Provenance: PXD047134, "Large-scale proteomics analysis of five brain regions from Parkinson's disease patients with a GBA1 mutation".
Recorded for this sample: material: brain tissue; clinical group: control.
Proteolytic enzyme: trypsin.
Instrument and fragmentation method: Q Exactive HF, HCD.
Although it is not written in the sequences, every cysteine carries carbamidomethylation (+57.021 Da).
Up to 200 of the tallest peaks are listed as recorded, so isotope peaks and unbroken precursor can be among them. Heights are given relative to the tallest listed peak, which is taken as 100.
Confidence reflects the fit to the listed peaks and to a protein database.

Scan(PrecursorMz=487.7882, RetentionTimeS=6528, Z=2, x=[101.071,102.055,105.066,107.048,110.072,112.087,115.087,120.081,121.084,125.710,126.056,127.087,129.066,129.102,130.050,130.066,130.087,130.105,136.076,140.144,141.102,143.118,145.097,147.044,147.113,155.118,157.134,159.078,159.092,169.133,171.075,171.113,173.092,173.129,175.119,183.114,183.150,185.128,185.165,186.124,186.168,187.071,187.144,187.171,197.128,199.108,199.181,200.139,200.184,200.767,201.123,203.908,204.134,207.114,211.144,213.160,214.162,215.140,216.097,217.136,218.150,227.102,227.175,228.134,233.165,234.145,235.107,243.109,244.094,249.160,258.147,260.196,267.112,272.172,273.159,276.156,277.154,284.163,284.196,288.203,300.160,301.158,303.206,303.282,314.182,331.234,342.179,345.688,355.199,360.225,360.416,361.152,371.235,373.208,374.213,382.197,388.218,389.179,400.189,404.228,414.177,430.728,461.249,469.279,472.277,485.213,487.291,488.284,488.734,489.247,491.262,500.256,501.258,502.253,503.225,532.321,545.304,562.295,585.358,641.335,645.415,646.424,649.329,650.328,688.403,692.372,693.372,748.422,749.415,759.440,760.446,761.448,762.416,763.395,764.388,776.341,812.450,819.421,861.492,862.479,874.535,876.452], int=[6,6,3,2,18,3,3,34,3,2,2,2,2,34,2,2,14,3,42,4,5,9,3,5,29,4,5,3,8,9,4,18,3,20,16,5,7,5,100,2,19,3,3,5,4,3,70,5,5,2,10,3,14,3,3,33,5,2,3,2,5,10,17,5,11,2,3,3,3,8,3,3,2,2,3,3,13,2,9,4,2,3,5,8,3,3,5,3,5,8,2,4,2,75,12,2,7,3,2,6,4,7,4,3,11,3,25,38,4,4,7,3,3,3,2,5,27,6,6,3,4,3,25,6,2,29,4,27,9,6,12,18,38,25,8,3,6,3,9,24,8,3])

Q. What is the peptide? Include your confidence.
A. LVISASWAK
Confidence: 0.99

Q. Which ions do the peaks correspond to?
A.
129.102 y1-18
130.087 y1-17
147.113 y1
159.092 imm(W)
185.165 a2
186.168 a2 M+1
187.171 a2 M+2
200.139 y2-18
201.123 y2-17
213.160 b2
214.162 b2 M+1
218.150 y2
404.228 y3
491.262 y4
562.295 y5
649.329 y6
650.328 y6 M+1
762.416 y7
861.492 y8
Likely interfering peptide: LIYLVPEK/2 at m/z 487.80, with b2 227.175, y2 276.156, y3 373.208, y4 472.277, y5 585.358, y6 748.422